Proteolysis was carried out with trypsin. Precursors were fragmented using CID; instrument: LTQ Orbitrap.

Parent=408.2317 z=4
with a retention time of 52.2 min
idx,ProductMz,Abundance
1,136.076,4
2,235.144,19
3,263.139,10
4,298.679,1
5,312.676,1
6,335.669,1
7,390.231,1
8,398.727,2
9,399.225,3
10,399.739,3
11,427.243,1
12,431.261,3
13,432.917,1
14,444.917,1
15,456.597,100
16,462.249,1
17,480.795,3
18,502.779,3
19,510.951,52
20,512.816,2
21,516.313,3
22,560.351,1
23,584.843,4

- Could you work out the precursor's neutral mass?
  Multiplying (m/z − 1.00728) by 4 gives a neutral mass of 1628.898 Da.

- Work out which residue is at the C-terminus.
  R = arginine.

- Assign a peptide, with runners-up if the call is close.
  VYAQHAVSTLGISKR (99%)

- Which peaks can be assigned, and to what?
  Imm-Y 136.076
a2 235.144
b2 263.139
b6^2 335.669
y11^3 390.231
y8^2 431.261
y12^3 432.917
y13^3 456.597
y9^2 480.795
y14^3 510.951
y10^2 516.313
y5 560.351
y11^2 584.843

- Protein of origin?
  Inactive hydroxysteroid dehydrogenase-like protein 1 (Hsdl1, Q8BTX9), residues 274 to 288.

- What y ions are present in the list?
  y5, y8, y9, y10, y11, y12, y13 and y14.

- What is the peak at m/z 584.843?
  m/z: 584.843 | Ion: y11^2 | Description: the last 11 residues (HAVSTLGISKR), charge 2+

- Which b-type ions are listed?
  b2 and b6.